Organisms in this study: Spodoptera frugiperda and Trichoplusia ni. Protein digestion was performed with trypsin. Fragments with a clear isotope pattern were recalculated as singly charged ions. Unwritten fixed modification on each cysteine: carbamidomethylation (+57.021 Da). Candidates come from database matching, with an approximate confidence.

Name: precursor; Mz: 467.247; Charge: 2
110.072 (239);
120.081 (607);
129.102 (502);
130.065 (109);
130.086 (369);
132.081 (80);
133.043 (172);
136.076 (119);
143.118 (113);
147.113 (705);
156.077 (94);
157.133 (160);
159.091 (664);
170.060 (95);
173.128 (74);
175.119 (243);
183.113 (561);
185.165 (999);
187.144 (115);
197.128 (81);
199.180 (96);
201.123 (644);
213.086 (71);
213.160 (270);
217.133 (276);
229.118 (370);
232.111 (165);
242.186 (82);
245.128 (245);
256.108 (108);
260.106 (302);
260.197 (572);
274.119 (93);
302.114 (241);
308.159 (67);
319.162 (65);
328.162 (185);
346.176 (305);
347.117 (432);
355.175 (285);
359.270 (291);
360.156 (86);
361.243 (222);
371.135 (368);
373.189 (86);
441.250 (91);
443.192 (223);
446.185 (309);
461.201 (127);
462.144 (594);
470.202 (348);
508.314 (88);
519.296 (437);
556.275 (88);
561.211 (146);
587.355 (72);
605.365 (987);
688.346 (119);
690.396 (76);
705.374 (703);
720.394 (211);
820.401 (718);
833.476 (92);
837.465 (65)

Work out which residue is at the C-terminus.
That is lysine (K).

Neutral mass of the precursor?
It is 932.479 Da, since (m/z − 1.00728) × 2 gives that value.

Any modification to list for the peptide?
Negative.

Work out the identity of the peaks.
[(820.40, "y6"), (147.11, "y1"), (705.37, "y5"), (159.09, "imm W"), (201.12, "a2"), (462.14, "int DWC"), (260.20, "y2"), (129.10, "y1-H2O"), (519.30, "y4"), (229.12, "b2"), (130.09, "y1-NH3"), (446.19, "int WCV"), (133.04, "imm C(cam)"), (561.21, "int DWCV"), (688.35, "y5-NH3"), (373.19, "int CVL"), (242.19, "y2-H2O")]

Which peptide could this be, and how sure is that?
LDWCVLK (confidence 99%)

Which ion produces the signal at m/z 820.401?
At m/z 820.401: y6, corresponding to the last 6 residues (DWCVLK), charge 1+.